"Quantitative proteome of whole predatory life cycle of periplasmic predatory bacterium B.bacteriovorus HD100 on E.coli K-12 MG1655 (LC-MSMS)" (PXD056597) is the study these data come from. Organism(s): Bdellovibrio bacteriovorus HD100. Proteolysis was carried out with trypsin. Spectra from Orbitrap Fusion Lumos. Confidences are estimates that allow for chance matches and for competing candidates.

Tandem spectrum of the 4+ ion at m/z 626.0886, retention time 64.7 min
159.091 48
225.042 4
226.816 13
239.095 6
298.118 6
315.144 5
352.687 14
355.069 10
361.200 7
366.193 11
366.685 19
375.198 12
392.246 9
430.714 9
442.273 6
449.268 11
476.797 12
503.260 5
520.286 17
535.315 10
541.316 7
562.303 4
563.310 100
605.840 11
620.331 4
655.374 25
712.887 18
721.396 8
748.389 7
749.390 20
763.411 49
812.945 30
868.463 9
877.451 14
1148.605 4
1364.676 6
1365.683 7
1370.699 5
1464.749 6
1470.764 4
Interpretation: [TMTpro]-SGNWQVTDVEEK[TMTpro]PTFR
How sure: almost certain
Runners-up: none close
Modifications: a TMTpro tag on the N-terminus and a TMTpro tag on K12
Molecular formula: C99[13C]14H175N25[15N]4O34
Calculated monoisotopic mass: 2500.3207 Da
Error: +1.8 ppm
Cleavages seen: 12 of 15
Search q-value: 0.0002
Organism: Bdellovibrio bacteriovorus
Labelled peaks:
ion	m/z
y4	520.286
y5^2	476.797
y6^2	541.316
y7^2	605.840
y8^2	655.374
y9^2	712.887
y10^2	763.411
y11^2	812.945
b1	392.246
b2	449.268
b3	563.310
b4	749.390
b5	877.451
y4-NH3	503.260
y12-NH3^2	868.463
a3	535.315
a4	721.396
internal WQ	315.144
imm(W)	159.091